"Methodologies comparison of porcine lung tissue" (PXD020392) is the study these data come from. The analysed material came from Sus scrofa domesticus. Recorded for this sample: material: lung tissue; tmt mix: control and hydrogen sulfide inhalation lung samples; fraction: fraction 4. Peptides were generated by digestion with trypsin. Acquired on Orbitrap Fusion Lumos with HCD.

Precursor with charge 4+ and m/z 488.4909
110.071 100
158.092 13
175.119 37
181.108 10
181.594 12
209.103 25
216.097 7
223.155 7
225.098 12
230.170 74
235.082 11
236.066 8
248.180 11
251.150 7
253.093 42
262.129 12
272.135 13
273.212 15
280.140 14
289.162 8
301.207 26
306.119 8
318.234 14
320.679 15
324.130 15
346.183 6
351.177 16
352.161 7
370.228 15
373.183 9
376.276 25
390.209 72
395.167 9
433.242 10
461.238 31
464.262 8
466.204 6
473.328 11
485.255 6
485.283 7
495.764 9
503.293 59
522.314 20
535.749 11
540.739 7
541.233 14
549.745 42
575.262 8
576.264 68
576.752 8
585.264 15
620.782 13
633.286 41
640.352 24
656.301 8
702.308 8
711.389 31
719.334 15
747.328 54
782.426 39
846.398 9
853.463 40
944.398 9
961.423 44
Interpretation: [TMT6plex]-AC[Carbamidomethyl]DGNVDHAAAHITNR
Est. probability: 99%
Modified residues: a TMT 6/10/11-plex tag on the N-terminus and carbamidomethylation on C2
Molecular formula: C76[13C]4H128N27[15N]O27S
Calculated mass: 1949.9329 Da
Intensity explained: 86%
Bond coverage: 15 of 15
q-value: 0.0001
Taxon: Sus scrofa
Neutral mass: 1949.934 Da
Residues the ladder does not order: none
Fragment annotation: 110.071 = H immonium | 158.092 = y1-NH3 | 175.119 = y1 | 181.108 = internal HA-CO | 209.103 = internal HA | 216.097 = internal TN | 223.155 = internal HI-CO | 225.098 = internal DH-CO | 230.170 = tag ion | 251.150 = internal HI | 253.093 = internal DH | 272.135 = y2-NH3 | 273.212 = a1 | 280.140 = internal HAA | 289.162 = y2 | 301.207 = b1 | 320.679 = y5++ | 324.130 = internal DHA | 351.177 = internal HAAA | 352.161 = internal VDH | 373.183 = y3-NH3 | 390.209 = y3 | 395.167 = internal DHAA | 433.242 = a2 | 461.238 = b2 | 466.204 = internal NVDH | 485.283 = y4-H2O | 495.764 = y9++ | 503.293 = y4 | 540.739 = b8-H2O++ | 541.233 = b8-NH3++ | 549.745 = b8++ | 576.264 = b3 | 576.752 = b9-NH3++ | 585.264 = b9++ | 620.782 = b10++ | 633.286 = b4 | 640.352 = y5 | 656.301 = b11++ | 711.389 = y6 | 719.334 = a5 | 747.328 = b5 | 782.426 = y7 | 846.398 = b6 | 853.463 = y8 | 944.398 = b7-NH3 | 961.423 = b7